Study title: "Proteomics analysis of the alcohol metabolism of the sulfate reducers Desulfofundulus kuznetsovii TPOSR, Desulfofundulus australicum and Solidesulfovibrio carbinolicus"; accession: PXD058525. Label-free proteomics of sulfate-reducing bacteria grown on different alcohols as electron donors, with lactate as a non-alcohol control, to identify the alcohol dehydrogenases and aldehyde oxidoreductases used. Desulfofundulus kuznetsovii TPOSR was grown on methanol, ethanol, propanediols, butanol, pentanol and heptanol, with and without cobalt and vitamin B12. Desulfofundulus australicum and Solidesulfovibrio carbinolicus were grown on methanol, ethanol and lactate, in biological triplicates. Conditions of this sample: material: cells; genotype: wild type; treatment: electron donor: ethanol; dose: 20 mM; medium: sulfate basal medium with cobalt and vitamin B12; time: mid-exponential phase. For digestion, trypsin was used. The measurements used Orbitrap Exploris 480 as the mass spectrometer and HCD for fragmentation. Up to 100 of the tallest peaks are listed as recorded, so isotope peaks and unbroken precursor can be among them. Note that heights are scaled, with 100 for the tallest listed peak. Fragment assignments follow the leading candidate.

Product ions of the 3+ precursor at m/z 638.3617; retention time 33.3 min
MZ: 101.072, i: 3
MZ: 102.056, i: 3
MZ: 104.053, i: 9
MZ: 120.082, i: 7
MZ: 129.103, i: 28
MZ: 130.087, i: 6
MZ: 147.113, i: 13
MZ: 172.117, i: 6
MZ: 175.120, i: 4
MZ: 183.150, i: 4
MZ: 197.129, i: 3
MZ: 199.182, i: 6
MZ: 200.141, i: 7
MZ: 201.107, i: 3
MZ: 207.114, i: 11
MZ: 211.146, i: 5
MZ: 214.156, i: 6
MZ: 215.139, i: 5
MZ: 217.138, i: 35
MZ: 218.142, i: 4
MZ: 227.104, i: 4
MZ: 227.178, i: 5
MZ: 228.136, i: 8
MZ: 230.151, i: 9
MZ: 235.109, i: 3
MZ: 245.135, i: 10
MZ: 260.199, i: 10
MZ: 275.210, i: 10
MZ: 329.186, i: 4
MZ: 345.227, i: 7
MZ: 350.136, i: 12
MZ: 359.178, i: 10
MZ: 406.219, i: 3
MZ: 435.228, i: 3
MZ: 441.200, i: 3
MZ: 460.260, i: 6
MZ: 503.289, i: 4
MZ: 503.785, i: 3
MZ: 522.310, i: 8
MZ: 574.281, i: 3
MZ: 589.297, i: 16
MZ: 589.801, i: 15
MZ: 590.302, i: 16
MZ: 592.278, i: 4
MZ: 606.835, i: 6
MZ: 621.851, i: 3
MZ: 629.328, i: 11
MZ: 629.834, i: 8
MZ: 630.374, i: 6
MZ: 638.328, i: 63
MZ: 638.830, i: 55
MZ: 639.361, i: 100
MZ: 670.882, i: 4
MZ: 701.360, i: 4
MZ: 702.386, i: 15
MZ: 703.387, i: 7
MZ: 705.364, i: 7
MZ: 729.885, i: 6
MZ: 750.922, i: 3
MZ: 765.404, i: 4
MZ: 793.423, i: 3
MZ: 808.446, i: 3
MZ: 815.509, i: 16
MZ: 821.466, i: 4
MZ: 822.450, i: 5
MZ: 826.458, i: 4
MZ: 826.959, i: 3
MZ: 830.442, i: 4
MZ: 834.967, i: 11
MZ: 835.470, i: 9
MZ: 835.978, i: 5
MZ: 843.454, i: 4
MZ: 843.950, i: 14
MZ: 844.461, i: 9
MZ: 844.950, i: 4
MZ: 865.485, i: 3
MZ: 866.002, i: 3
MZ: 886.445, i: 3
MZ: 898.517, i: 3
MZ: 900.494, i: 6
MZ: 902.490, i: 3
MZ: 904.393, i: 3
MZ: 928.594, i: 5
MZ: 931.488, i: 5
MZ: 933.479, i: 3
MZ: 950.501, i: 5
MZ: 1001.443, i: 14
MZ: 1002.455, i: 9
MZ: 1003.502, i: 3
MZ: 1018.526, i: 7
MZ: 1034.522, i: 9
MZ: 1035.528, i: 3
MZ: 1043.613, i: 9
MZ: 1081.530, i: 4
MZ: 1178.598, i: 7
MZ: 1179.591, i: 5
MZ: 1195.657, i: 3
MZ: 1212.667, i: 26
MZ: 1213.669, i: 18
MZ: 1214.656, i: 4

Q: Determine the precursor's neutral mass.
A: By the relation M = (m/z − 1.00728) × 3, M is 1912.063 Da.

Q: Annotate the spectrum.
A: 101.072 Imm-Q | 102.056 Imm-E | 104.053 Imm-M | 175.120 y1 | 217.138 a2 | 218.142 a2 isotope | 245.135 b2 | 329.186 internal NIT | 345.227 y3 | 359.178 b3 | 460.260 y4 | 589.297 y5 | 606.835 y11²⁺ | 670.882 y12²⁺ | 702.386 y6 | 703.387 y6 isotope | 826.458 y15-NH3²⁺ | 826.959 y15-NH3²⁺ isotope | 830.442 y7 | 834.967 y15²⁺ | 835.470 y15²⁺ isotope | 835.978 y15²⁺ 2nd isotope | 931.488 y8 | 1212.667 y11 | 1213.669 y11 isotope

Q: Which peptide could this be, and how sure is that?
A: MINITKPIATQIEDAVR, 99%
Probably co-isolated: QITDLLDAAGMK (2+), giving 147.113 y1 | 592.278 y6 | 705.364 y7 | 933.479 y9 | 1034.522 y10